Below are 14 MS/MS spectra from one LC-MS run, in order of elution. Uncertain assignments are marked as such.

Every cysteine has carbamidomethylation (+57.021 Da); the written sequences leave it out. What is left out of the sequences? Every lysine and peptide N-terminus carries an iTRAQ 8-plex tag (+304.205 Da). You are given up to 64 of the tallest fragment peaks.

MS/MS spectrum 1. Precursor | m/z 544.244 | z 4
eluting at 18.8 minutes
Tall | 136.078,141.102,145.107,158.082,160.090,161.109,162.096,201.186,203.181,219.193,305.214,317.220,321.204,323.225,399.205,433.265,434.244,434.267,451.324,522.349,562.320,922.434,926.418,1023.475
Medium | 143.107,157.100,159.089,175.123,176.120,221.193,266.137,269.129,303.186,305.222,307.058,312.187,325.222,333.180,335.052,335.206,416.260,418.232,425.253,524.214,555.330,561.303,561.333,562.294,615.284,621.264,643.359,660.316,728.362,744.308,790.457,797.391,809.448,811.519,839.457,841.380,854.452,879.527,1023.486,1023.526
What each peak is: nothing assigned
Top candidate: unidentified

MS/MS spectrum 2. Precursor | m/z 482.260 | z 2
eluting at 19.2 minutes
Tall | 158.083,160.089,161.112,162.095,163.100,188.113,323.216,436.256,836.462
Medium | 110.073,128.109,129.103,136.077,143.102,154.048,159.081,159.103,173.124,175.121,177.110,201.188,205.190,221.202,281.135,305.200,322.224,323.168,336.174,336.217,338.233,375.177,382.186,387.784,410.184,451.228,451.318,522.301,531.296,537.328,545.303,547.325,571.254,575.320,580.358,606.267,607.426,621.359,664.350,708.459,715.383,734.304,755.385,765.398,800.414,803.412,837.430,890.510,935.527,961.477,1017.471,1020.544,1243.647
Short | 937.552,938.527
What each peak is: nothing assigned
Top candidate: none found

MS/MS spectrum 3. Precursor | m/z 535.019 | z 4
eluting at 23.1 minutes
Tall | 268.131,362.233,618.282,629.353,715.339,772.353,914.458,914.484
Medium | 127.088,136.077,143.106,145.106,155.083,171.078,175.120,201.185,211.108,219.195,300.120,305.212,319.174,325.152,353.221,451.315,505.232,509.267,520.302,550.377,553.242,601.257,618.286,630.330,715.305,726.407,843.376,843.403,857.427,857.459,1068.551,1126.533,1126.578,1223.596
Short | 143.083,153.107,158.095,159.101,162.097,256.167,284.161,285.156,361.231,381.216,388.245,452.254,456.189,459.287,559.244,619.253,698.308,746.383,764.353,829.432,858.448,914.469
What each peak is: nothing assigned
Top candidate: unidentified

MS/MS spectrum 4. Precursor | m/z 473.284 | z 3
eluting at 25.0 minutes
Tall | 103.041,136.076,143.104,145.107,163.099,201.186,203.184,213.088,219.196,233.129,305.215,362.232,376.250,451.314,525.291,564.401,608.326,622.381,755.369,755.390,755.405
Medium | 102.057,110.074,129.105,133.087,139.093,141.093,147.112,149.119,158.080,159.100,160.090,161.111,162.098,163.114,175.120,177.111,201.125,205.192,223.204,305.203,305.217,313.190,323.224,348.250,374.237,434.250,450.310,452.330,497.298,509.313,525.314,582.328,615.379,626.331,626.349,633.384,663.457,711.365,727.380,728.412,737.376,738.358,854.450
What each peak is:
y1+ 451.31
y2+ 564.40
y3+ 663.46
b1+ 362.23
b2+ 525.29
b3+ 626.35
b4+ 755.39
b5+ 854.45
b3-H2O+ 608.33
b4-H2O+ 737.38
a2+ 497.30
Y immonium 136.08
Top candidate: GYTEVLK (90%)

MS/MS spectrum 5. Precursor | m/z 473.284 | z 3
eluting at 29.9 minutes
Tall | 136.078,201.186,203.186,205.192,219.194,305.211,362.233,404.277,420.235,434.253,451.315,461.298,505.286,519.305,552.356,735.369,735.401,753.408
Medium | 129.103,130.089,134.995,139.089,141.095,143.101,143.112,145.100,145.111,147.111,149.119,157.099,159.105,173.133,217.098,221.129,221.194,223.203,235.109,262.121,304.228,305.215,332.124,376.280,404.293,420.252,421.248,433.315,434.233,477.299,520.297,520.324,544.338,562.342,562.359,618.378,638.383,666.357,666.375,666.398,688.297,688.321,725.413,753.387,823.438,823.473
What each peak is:
y1+ 451.32
y2+ 552.36
b1+ 404.28
b2+ 519.31
b3+ 666.38
b4+ 753.41
b4-H2O+ 735.40
a1+ 376.28
a3+ 638.38
a4+ 725.41
whole tag 305.21
Top candidate: VDFSITK (85%)

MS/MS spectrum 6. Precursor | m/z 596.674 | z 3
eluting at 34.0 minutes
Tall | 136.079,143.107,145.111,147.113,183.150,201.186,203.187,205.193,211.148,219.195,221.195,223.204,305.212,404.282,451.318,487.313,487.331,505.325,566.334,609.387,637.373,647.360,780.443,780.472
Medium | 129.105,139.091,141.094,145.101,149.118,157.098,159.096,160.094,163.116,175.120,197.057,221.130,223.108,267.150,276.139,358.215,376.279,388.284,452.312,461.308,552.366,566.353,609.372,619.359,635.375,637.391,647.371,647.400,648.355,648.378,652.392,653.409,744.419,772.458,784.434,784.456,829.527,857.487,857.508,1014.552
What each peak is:
y1+ 451.32
y2+ 566.35
y9++ 648.38
b5+ 780.44
whole tag 305.21
Top candidate: TSSSISEILDK (30%)

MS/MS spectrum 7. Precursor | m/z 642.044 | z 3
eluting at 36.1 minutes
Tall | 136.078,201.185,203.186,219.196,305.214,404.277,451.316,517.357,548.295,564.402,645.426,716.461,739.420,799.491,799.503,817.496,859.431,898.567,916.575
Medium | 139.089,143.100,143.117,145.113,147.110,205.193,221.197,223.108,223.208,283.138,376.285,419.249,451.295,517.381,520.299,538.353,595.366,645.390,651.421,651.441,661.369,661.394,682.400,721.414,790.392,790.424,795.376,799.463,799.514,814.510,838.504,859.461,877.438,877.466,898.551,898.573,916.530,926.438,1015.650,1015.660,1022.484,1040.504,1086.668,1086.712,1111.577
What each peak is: nothing assigned
Top candidate: unassigned
Part of the spectrum fits: VLQATVVAVGSGSK (3+), giving y1+ 451.32, y2+ 538.35, b3+ 645.43, y4+ 682.40, b4+ 716.46, y5+ 739.42, b6+ 916.58, b7+ 1015.65

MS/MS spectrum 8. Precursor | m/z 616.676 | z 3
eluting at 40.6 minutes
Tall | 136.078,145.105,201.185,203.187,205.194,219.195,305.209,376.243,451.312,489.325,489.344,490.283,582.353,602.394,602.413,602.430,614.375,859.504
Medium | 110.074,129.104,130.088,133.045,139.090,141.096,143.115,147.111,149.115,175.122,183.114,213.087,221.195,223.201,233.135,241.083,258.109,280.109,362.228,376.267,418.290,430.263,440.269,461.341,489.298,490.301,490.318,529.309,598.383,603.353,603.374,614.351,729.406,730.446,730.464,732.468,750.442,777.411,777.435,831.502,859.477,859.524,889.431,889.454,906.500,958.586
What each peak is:
y1+ 451.31
y2+ 614.38
y3+ 777.44
b1+ 362.23
b2+ 490.30
b3+ 603.37
b4+ 750.44
b6-H2O+ 906.50
Y immonium 136.08
whole tag 305.21
Top candidate: GQIFSSFYYK (85%)

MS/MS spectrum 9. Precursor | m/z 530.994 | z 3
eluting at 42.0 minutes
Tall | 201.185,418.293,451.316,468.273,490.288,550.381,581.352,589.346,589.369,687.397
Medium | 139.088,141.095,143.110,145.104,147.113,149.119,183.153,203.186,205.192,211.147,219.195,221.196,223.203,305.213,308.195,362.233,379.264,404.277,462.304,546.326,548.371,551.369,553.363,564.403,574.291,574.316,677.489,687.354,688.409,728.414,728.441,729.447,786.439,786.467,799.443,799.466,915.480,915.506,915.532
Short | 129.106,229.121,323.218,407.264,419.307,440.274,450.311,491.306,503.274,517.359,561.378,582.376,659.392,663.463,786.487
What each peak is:
y1+ 451.32
y2+ 550.38
b1+ 468.27
b2+ 581.35
b3+ 728.44
b4+ 799.47
a1+ 440.27
a2+ 553.36
whole tag 305.21
b3+ isotope 729.45
Top candidate: YLFALQVK picked at isotope +1 (35%); else YLLLSM[Oxidation]VK (30%)
The fragments do not clearly separate these candidates.

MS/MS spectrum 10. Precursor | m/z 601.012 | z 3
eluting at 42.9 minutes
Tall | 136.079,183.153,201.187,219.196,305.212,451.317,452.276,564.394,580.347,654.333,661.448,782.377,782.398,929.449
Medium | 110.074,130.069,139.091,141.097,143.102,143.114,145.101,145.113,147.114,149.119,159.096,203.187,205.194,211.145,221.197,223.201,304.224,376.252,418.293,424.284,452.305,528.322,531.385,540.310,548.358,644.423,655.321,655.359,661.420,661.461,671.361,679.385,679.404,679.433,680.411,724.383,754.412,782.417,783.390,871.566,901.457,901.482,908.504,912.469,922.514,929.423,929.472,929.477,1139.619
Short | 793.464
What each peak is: nothing assigned
Top candidate: no reliable match

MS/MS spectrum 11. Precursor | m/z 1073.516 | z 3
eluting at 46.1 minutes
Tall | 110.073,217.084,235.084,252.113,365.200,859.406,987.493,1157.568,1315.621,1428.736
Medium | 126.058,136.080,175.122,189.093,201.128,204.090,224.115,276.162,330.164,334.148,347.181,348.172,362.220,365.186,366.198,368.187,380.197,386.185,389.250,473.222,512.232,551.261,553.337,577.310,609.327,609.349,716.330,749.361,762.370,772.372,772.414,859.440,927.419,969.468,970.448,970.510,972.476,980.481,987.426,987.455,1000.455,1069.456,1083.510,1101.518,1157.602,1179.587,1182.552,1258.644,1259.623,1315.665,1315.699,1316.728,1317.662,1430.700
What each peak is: nothing assigned
Top candidate: unidentified

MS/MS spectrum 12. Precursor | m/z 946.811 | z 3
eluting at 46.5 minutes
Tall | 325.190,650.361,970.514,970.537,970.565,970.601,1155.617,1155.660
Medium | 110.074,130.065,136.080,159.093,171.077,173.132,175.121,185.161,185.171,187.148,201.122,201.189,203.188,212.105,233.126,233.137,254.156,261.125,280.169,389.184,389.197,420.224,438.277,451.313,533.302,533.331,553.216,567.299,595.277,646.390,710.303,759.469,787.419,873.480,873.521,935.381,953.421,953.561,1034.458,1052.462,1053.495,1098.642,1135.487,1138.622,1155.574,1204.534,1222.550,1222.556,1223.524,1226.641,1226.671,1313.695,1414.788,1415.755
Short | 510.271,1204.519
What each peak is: nothing assigned
Top candidate: none found

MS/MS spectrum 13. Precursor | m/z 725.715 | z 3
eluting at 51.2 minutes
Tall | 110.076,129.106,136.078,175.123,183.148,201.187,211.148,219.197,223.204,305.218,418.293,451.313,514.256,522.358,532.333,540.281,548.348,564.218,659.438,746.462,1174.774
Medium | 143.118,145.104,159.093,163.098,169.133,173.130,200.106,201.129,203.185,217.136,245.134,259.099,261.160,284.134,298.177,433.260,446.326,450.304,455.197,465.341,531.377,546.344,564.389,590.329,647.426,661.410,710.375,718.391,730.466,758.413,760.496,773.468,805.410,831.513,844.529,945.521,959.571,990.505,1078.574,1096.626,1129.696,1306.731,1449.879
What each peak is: nothing assigned
Top candidate: not identified

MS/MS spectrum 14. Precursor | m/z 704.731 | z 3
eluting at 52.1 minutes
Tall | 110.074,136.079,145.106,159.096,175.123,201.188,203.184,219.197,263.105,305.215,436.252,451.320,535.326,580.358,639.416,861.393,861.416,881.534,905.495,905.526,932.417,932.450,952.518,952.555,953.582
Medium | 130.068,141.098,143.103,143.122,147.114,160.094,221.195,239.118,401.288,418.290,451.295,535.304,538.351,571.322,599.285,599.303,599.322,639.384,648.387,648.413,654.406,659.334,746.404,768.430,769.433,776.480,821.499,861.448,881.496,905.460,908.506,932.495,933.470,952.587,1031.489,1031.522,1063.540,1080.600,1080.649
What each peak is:
y1+ 451.32
y2+ 580.36
y4+ 821.50
b1+ 436.25
b2+ 535.33
b3+ 648.41
b5+ 905.50
Top candidate: MVLQEWLSQLEK (70%)

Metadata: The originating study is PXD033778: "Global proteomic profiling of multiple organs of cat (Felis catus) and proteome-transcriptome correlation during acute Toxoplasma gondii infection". Organism: Felis catus. The sample: time: 7 days post-infection. Proteolysis: trypsin. Mass spectrometer: TripleTOF 5600.